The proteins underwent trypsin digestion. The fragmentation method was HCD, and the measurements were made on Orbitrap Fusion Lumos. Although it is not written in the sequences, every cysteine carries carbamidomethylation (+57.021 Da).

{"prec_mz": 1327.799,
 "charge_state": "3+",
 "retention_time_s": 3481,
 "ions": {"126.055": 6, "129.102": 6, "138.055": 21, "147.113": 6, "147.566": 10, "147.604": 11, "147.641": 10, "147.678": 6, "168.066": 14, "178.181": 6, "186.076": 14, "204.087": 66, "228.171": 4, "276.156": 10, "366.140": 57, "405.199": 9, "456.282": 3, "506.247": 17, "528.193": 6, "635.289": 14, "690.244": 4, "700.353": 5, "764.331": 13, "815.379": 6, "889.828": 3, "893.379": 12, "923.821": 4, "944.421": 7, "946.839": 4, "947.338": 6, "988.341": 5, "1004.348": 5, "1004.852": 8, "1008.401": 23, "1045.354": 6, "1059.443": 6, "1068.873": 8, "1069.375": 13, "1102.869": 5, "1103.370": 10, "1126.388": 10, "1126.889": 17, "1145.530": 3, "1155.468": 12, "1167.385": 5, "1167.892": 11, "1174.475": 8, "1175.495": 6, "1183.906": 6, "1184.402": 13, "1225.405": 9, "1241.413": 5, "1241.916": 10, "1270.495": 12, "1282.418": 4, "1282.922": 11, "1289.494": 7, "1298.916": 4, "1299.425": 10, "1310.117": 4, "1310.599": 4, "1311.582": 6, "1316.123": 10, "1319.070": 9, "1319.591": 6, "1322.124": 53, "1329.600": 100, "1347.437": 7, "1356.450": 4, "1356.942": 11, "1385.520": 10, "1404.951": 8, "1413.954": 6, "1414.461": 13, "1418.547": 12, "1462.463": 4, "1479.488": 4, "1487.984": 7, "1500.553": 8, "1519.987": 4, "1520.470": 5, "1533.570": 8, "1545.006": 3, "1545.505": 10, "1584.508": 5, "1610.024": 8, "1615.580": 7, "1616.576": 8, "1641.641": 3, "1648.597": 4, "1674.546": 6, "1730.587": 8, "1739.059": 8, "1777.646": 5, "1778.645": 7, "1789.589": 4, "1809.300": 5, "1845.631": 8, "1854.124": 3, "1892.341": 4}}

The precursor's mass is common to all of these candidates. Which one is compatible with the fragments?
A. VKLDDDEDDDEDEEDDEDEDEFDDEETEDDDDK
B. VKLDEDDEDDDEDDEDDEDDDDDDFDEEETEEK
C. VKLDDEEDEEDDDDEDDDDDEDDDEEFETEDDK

Answer: B
Matched ions (b and y): 12 for A, 40 for B and 11 for C.

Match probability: 0.99
Annotated peaks:
m/z 1322.124: precursor-NH3+++
m/z 1008.401: y8
m/z 506.247: y4
m/z 1126.889: b19++ isotope
m/z 635.289: y5
m/z 764.331: y6
m/z 1414.461: b24++ isotope
m/z 1184.402: b20++ isotope
m/z 1069.375: b18++ isotope
m/z 1155.468: y9
m/z 893.379: y7
m/z 1418.547: b12
m/z 1270.495: y10
m/z 1167.892: y19++ isotope
m/z 1356.942: b23++ isotope
m/z 1282.922: y21++ isotope
m/z 1299.425: b22++ isotope
m/z 1545.505: b26++ isotope
m/z 1385.520: y11
m/z 1241.916: b21++ isotope
m/z 1103.370: y18++ isotope
m/z 276.156: y2
m/z 1126.388: b19++
m/z 405.199: y3
m/z 1174.475: b10
m/z 1004.852: b17++ isotope
m/z 1500.553: y12
m/z 1068.873: b18++
m/z 1533.570: b13
m/z 1845.631: y15
m/z 1616.576: y13 isotope
m/z 1404.951: b24-H2O++
m/z 1289.494: b11
m/z 1347.437: b23-H2O++
m/z 944.421: b8
m/z 1615.580: y13
m/z 1778.645: b15 isotope
m/z 1059.443: b9
m/z 947.338: b16++ isotope
m/z 147.113: y1
m/z 129.102: y1-H2O
m/z 815.379: b7
m/z 1413.954: b24++
m/z 1183.906: b20++
m/z 1045.354: y17++
m/z 700.353: b6
m/z 1102.869: y18++
m/z 1004.348: b17++
m/z 1241.413: b21++
m/z 1777.646: b15
m/z 1167.385: y19++
m/z 1282.418: y21++
m/z 228.171: b2
m/z 1356.450: b23++
m/z 1298.916: b22++
m/z 1648.597: b14
m/z 946.839: b16++
m/z 1545.006: b26++
m/z 456.282: b4